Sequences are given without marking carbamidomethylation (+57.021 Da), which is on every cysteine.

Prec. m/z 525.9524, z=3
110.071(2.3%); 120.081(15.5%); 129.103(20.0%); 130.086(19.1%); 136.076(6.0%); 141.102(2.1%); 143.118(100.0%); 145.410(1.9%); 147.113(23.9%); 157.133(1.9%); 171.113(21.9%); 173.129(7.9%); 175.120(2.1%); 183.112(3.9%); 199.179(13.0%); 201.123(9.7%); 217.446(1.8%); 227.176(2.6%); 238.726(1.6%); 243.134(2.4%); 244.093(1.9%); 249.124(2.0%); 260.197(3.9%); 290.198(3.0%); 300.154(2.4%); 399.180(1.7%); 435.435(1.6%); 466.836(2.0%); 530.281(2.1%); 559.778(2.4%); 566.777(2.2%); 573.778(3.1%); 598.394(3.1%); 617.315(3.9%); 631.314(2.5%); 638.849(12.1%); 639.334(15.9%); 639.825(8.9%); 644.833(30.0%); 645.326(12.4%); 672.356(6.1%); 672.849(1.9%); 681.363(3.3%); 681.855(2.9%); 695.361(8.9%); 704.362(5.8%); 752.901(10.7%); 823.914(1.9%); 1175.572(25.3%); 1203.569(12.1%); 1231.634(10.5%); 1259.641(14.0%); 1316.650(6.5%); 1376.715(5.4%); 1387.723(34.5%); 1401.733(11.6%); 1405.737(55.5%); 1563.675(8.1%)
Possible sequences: not identified
Precursor neutral mass: 1574.835 Da

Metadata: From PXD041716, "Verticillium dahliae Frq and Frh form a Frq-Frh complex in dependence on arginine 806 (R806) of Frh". organism=Verticillium dahliae JR2. The sample: strain: JR2; material: mycelium; medium: simulated xylem medium; time: 2 days; extract: GFP pull-down eluate. The digest was prepared with trypsin. Analysis was carried out on Q Exactive HF. Fragments with a clear isotope pattern were recalculated as singly charged ions.